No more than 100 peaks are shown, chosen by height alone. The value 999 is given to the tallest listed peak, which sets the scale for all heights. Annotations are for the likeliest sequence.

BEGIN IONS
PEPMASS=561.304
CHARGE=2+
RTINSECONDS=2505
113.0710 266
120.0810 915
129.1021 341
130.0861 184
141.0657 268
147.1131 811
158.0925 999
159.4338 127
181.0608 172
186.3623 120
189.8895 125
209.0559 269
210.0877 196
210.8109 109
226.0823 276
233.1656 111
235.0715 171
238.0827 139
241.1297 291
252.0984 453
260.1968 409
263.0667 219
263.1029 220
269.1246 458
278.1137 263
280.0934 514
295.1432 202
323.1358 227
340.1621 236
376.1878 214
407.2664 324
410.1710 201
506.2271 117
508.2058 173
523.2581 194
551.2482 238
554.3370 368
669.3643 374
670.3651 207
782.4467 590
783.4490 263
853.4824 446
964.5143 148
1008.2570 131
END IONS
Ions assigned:
| m/z | ion |
|---|---|
| 113.0710 | a1+ |
| 120.0810 | immonium F |
| 129.1021 | y1-H2O+ |
| 130.0861 | y1-NH3+ |
| 141.0657 | b1+ |
| 147.1131 | y1+ |
| 241.1297 | a2+ |
| 252.0984 | b2-NH3+ |
| 260.1968 | y2+ |
| 263.1029 | int DF |
| 269.1246 | b2+ |
| 295.1432 | int FF |
| 323.1358 | b3-NH3+ |
| 340.1621 | b3+ |
| 376.1878 | int LDF |
| 407.2664 | y3+ |
| 410.1710 | int DFF |
| 523.2581 | int LDFF |
| 551.2482 | b5-NH3+ |
| 554.3370 | y4+ |
| 669.3643 | y5+ |
| 670.3651 | y5+ isotope |
| 782.4467 | y6+ |
| 783.4490 | y6+ isotope |
| 853.4824 | y7+ |
| 964.5143 | y8-NH3+ |
Possible identities: {"(+26)-NQALDFFIK": 0.75}
Neutral mass: 1120.593 Da

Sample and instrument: Digestion of the proteins employed trypsin. The instrument in this experiment was Q Exactive.